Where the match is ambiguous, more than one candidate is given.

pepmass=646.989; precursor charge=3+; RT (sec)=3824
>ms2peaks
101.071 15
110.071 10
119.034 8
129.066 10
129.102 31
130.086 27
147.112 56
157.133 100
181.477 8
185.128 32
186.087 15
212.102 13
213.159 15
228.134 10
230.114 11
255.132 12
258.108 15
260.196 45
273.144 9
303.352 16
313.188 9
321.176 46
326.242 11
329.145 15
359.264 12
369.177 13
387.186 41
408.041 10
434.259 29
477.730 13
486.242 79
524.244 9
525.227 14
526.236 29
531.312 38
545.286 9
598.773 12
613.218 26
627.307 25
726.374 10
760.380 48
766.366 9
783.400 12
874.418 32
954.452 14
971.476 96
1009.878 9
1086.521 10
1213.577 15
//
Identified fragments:
101.071 immonium Q
129.066 int GA
129.102 y1-18
130.086 y1-17
147.112 y1
157.133 a2
185.128 b2
186.087 int AN
212.102 int NP
213.159 int VI
228.134 int VGA
230.114 int QE-28
258.108 int QE
260.196 y2
313.188 b3
329.145 int QEA
359.264 y3
477.730 y9-17^2
486.242 y9^2
531.312 y5
598.773 y12-17^2
613.218 int PNNDGD
627.307 b6
726.374 b7
760.380 y7
766.366 b8-17
783.400 b8
874.418 y8
954.452 y9-17
971.476 y9
1213.577 y12
Best hit: AIQEANVGANPNNDGDVIK
Probability correct: 0.99
Modified residues: none
Elemental formula: C80H131N25O31
Explained intensity: 75%
Bonds covered: 12 of 18
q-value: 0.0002
Source protein: Ribosome-recycling factor (frr, B9L7A2)
Measured neutral mass: 1937.945 Da
Order taken from the database: A1-I2, E4-N6, A9-N10, N13-D14, G15-D16

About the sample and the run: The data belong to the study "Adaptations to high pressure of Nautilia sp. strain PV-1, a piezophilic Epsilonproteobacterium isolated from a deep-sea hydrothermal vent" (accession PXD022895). The sample was obtained from Nautilia sp. PV-1. Recorded for this sample: strain: PV-1; material: cells; genome: NZ_CP026530. The digest was prepared with trypsin. Measurements were performed with Q Exactive HF as the instrument.